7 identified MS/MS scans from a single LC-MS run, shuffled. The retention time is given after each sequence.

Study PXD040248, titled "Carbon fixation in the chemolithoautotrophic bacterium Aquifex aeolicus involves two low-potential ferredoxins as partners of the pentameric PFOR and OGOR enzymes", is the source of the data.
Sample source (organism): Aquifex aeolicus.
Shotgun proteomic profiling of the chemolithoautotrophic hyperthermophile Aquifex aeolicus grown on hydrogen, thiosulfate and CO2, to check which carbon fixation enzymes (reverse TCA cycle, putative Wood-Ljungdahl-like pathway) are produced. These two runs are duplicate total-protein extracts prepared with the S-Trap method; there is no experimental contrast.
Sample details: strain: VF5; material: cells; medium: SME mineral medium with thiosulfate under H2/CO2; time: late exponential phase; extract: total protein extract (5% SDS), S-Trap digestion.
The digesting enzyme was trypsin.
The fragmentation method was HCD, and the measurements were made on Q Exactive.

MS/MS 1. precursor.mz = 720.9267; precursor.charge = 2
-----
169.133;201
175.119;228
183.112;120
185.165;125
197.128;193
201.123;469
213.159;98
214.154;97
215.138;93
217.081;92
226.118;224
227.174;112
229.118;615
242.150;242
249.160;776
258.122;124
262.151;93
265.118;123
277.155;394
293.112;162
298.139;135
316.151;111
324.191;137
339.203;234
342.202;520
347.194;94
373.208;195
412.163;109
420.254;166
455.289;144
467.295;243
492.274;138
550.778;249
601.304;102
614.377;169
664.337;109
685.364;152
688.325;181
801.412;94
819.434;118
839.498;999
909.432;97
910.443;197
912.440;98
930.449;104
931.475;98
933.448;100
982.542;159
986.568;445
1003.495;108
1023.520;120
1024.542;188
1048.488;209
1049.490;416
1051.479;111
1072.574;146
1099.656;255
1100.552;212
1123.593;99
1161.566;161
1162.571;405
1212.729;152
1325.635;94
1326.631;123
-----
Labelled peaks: 201.123 is a2+, 229.118 is b2+, 324.191 is b3-H2O+, 339.203 is int. PQL, 342.202 is b3+, 373.208 is y3+, 420.254 is y7++, 455.289 is b4+, 467.295 is int. PQLK, 839.498 is y7+, 986.568 is y8+, 1099.656 is y9+, 1212.729 is y10+
Possible identities:
* EVILFPQLKPEK (secure, 99%)
Elution time: 109.9 minutes

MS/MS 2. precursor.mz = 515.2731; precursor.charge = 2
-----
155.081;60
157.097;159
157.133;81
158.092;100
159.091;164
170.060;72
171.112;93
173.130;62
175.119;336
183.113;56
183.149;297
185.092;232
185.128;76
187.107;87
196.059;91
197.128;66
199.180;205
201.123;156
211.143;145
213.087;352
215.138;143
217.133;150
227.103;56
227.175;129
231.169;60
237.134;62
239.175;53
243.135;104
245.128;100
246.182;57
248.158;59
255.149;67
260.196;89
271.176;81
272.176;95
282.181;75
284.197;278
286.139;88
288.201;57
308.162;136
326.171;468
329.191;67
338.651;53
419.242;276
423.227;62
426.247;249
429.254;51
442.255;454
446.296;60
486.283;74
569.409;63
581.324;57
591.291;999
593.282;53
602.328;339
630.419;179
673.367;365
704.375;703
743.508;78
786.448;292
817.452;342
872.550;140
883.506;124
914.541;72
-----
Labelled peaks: 158.092 is y1-NH3+, 175.119 is y1+, 185.092 is a2+, 213.087 is b2+, 271.176 is y2-NH3+, 284.197 is int. LLG, 286.139 is int. LGD, 288.201 is y2+, 308.162 is b3-H2O+, 326.171 is b3+, 419.242 is y3+, 591.291 is y5+, 704.375 is y6+, 817.452 is y7+
Possible identities:
* DPLLGDMIR (secure, 99%)
Elution time: 117.5 minutes

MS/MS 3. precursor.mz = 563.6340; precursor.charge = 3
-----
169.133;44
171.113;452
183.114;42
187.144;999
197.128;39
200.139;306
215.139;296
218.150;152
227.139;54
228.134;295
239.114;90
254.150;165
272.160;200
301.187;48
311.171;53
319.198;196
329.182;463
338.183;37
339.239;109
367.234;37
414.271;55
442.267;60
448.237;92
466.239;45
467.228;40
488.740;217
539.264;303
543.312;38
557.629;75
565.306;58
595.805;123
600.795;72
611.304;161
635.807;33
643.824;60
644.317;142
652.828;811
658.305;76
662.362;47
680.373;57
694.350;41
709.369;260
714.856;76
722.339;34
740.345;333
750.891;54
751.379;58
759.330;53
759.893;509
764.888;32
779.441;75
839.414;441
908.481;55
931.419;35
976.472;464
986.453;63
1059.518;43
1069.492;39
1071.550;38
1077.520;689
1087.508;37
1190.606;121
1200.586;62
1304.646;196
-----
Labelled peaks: 171.113 is b2+, 187.144 is int. IT-CO, 197.128 is int. IT-H2O, 200.139 is y2-H2O+, 215.139 is int. IT, 218.150 is y2+, 228.134 is int. IN, 239.114 is int. TH, 254.150 is b3-H2O+, 272.160 is b3+, 301.187 is y3-H2O+, 311.171 is int. TIN-H2O, 319.198 is y3+, 329.182 is int. TIN, 338.183 is int. THV, 367.234 is b4-H2O+, 442.267 is int. ITIN, 448.237 is y4+, 466.239 is int. NITH, 467.228 is int. THVE, 488.740 is y8++, 539.264 is y9++, 557.629 is prec-H2O+++, 595.805 is y10++, 611.304 is y5+, 643.824 is y11-H2O++, 644.317 is y11-NH3++, 652.828 is y11++, 709.369 is y12++, 722.339 is y6-H2O+, 740.345 is y6+, 750.891 is y13-H2O++, 751.379 is y13-NH3++, 759.893 is y13++, 839.414 is y7+, 976.472 is y8+, 1059.518 is y9-H2O+, 1077.520 is y9+, 1190.606 is y10+, 1304.646 is y11+
Possible identities:
* GITINITHVEYETAK (secure, 99%)
Elution time: 99.2 minutes

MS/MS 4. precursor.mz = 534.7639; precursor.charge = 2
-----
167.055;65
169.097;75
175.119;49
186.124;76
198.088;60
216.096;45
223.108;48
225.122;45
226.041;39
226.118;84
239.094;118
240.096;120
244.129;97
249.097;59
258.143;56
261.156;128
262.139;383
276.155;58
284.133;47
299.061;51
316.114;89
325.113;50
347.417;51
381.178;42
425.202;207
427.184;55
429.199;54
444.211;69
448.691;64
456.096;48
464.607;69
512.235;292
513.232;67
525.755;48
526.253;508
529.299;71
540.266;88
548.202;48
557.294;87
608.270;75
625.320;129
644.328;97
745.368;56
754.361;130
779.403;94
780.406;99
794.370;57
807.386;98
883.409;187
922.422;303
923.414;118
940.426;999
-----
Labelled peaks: 169.097 is b2-NH3+, 186.124 is b2+, 244.129 is y2-H2O+, 262.139 is y2+, 316.114 is int. GEE, 425.202 is y3+, 427.184 is b4-NH3+, 429.199 is int. GEEI, 444.211 is b4+, 512.235 is y4+, 525.755 is prec-H2O++, 526.253 is prec-NH3++, 529.299 is a5+, 540.266 is b5-NH3+, 557.294 is b5+, 625.320 is y5+, 644.328 is b6+, 754.361 is y6+, 807.386 is b7+, 883.409 is y7+, 922.422 is b8+, 923.414 is y8-NH3+, 940.426 is y8+
Possible identities:
* KGEEISYDK (secure, 99%)
Elution time: 22.6 minutes

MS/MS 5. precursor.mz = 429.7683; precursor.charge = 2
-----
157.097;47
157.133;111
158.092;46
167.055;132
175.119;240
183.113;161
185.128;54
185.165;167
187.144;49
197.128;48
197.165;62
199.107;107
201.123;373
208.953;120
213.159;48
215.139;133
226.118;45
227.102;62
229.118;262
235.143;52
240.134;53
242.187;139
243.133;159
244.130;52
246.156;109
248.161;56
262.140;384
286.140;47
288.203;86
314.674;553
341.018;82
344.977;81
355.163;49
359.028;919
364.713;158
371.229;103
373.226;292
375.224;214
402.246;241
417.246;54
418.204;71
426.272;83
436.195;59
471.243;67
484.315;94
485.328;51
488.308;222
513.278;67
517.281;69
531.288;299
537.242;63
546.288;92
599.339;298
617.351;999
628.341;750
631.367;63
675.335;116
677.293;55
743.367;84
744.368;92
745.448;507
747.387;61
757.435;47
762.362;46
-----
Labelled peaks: 242.187 is b2+, 244.130 is y2-H2O+, 262.140 is y2+, 364.713 is y6-NH3++, 371.229 is b3+, 373.226 is y6++, 375.224 is y3+, 471.243 is int. ELLD, 484.315 is b4+, 488.308 is y4+, 599.339 is y5-H2O+, 617.351 is y5+, 745.448 is y6+
Possible identities:
* LKELLDK (probable, 90%)
Elution time: 39.8 minutes

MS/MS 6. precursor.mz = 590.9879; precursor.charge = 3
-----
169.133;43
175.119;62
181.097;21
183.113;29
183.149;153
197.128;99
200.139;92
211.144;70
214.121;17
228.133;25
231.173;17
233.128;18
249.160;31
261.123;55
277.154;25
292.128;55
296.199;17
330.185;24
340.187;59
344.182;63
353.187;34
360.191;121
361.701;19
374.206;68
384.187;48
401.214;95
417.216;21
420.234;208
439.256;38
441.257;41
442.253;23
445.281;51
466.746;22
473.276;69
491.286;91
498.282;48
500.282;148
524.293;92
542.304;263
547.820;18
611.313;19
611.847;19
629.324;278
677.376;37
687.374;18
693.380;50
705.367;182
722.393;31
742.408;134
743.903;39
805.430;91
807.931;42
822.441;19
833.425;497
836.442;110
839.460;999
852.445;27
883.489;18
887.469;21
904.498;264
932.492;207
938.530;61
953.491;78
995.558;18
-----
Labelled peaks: 169.133 is int. VP-CO, 175.119 is y1+, 183.149 is int. PI-CO, 197.128 is int. VP, 200.139 is int. QV-CO, 211.144 is int. PI, 228.133 is int. QV, 292.128 is int. YQ, 340.187 is int. PIE, 344.182 is b7-H2O++, 353.187 is b7++, 384.187 is y3-NH3+, 401.214 is y3+, 417.216 is b8++, 420.234 is y7++, 439.256 is int. VPIE, 441.257 is b5+, 466.746 is b9++, 500.282 is y4+, 524.293 is b6-H2O+, 542.304 is b6+, 611.313 is y5-H2O+, 629.324 is y5+, 677.376 is a7+, 705.367 is b7+, 742.408 is y6+, 805.430 is a8+, 807.931 is y15++, 822.441 is y7-NH3+, 833.425 is b8+, 839.460 is y7+, 904.498 is a9+, 932.492 is b9+, 938.530 is y8+
Possible identities:
* RVGGATYQVPIEVPER (secure, 99%)
Elution time: 92.5 minutes

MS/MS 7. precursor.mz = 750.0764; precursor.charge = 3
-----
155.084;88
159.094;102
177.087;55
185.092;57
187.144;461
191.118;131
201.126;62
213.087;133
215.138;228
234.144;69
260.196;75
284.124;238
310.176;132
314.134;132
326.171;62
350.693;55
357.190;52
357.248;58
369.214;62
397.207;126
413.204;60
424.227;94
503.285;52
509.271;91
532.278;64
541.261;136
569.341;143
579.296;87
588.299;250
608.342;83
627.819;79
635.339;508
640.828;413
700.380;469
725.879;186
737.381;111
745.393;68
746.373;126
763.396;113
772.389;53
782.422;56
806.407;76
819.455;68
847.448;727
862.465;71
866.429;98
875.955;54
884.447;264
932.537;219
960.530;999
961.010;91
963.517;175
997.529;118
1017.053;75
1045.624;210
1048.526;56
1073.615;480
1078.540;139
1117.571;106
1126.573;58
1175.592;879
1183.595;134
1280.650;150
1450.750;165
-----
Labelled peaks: 185.092 is int. PD-CO, 213.087 is int. PD, 310.176 is y2+, 314.134 is int. PDT, 326.171 is int. IPD, 350.693 is b6++, 413.204 is int. PDTV, 424.227 is b7++, 541.261 is int. PDTVQ, 569.341 is b5+, 579.296 is y10-H2O++, 588.299 is y10++, 635.339 is y5+, 700.380 is b6+, 745.393 is y6-H2O+, 746.373 is y6-NH3+, 763.396 is y6+, 819.455 is a7+, 847.448 is b7+, 862.465 is y7+, 932.537 is a8+, 960.530 is b8+, 961.010 is b17-H2O++, 963.517 is y8+, 1045.624 is a9+, 1073.615 is b9+, 1078.540 is y9+, 1175.592 is y10+
Possible identities:
* RADIIMFLIPDTVQPEVYK (secure, 99%)
Elution time: 139.0 minutes